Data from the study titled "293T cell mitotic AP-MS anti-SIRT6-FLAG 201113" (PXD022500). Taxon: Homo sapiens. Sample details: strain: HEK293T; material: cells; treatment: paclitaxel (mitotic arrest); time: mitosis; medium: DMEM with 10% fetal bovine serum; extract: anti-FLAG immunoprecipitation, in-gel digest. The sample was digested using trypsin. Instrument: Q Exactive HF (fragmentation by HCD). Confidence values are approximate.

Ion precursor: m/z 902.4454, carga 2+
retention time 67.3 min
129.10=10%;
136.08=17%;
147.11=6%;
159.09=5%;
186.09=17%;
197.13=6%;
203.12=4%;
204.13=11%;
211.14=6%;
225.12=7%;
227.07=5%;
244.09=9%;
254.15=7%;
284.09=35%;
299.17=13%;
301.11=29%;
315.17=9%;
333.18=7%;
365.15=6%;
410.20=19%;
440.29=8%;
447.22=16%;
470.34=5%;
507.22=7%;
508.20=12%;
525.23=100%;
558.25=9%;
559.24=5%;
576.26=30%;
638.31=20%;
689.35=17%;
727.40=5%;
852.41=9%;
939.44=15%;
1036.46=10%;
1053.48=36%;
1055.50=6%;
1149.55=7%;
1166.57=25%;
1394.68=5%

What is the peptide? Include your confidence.
[Gln->pyro-Glu]-QLGQDLLNSYIENEGK [99%]

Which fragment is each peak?
147.11,y1
204.13,y2
333.18,y3
447.22,y4
576.26,y5
689.35,y6
852.41,y7
939.44,y8
1053.48,y9
1166.57,y10
1394.68,y12
225.12,b2
410.20,b4
525.23,b5
638.31,b6
129.10,y1-18
315.17,y3-18
558.25,y5-18
559.24,y5-17
1036.46,y9-17
1149.55,y10-17
507.22,b5-18
508.20,b5-17
197.13,a2
254.15,a3
186.09,internal GQ
244.09,internal QD
299.17,internal LGQ
301.11,internal GQD
365.15,internal NSY
136.08,imm. Y

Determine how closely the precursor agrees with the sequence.
+4.2 ppm, based on a calculated m/z of 902.4416.

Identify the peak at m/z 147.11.
mz=147.11; ion=y1; description=the last residue (K), charge 1+

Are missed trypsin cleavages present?
Missed cleavages: none.

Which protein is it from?
Heat shock 70 kDa protein 4L (HSPA4L, O95757), residues 591 to 606.